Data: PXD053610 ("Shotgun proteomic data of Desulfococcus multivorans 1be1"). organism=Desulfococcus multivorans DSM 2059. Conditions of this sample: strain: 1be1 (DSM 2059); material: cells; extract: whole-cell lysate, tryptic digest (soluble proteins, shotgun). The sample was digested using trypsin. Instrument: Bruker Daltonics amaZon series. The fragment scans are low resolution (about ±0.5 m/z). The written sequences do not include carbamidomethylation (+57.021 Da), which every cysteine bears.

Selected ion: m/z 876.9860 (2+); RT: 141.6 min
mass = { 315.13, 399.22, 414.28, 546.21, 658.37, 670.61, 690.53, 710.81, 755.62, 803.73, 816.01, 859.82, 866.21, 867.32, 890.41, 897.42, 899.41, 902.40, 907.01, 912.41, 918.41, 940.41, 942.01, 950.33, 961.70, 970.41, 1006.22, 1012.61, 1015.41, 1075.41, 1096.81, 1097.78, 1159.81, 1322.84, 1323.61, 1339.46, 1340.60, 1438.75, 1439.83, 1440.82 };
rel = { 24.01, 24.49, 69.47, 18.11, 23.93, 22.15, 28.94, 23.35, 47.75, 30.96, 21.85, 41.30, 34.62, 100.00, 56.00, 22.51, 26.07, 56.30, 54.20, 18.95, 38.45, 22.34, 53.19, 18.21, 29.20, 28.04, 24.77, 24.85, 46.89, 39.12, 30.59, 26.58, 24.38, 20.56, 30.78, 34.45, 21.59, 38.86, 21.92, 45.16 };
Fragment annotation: y3 315.13, y4 414.28, y6 690.53, y7 803.73, y9 961.70, b4 399.22, b9 950.33, b13 1438.75, b13+i 1439.83
Interpretation: LEGVTEYSALLYVPAK
Estimated confidence: strong, 90%
Modified residues: none
Theoretical neutral mass: 1751.9346 Da
Error: +13.1 ppm
Bond coverage: 6 of 15
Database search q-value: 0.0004
Source protein: Chaperone protein HtpG (htpG, S7TWH9)
Protein's organism: Desulfococcus multivorans
Measured neutral mass: 1751.957 Da